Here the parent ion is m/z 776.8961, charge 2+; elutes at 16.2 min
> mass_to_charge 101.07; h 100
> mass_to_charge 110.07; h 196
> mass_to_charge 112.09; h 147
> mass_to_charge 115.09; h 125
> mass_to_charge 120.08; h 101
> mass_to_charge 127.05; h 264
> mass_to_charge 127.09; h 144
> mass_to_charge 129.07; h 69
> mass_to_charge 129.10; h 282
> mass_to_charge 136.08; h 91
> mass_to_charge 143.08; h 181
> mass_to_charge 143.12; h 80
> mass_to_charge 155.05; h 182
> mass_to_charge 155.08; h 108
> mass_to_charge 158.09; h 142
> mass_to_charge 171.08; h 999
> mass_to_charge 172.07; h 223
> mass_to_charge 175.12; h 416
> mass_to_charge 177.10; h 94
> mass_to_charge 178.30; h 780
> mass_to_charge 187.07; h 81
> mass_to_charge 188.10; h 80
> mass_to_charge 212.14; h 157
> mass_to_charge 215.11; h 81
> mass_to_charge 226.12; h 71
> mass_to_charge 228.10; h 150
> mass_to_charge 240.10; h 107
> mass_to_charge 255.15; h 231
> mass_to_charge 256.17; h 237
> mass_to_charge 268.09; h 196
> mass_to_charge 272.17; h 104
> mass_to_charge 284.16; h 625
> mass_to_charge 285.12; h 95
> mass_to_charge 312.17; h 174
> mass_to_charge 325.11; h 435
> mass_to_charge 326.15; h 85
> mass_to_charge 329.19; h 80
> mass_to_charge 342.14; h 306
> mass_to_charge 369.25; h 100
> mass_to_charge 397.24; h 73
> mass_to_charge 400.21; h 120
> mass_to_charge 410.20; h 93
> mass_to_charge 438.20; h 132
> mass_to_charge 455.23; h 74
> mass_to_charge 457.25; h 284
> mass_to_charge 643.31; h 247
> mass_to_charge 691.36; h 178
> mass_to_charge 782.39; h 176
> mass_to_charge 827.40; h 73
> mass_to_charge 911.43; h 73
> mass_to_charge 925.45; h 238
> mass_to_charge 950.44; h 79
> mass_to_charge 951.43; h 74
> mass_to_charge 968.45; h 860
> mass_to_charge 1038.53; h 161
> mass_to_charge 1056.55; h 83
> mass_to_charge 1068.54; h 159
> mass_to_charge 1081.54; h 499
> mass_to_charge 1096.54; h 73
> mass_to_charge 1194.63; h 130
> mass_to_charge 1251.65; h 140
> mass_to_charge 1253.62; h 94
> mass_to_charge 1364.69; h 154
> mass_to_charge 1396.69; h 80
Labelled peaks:
175.12  y1
272.17  y2
329.19  y3
457.25  y4
643.31  y6
400.21  y7 2+
691.36  y13 2+
172.07  b2
285.12  b3
342.14  b4
455.23  b5
1096.54  b11
158.09  y1-NH3
255.15  y2-NH3
312.17  y3-NH3
782.39  y7-NH3
911.43  y8-NH3
968.45  y9-NH3
1081.54  y10-NH3
1194.63  y11-NH3
1251.65  y12-NH3
1364.69  y13-NH3
155.05  b2-NH3
268.09  b3-NH3
325.11  b4-NH3
438.20  b5-NH3
1068.54  a11
127.09  int. GP-CO
143.08  int. P(ox)G-CO
155.08  int. GP
171.08  int. P(ox)G
187.07  int. GE
228.10  int. NP(ox)
284.16  int. P(ox)GL
397.24  int. P(ox)GLI
101.07  Q immonium
112.09  R-NH3 immonium
Top candidate: GNP(ox)GLIGERGEQGPR
Reliability: good
Competing matches: -
Mods: oxidation on P3; Monoisotopic mass: 1551.7754 Da; Share of listed intensity explained: 68%; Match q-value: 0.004; Order not fixed by the main ion series: G1-N2, I6-E8, G10-E11

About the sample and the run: Source organism: Scylla paramamosain. Enzymatic digestion was performed using trypsin. The measurements used Orbitrap Fusion Lumos as the mass spectrometer and HCD for fragmentation.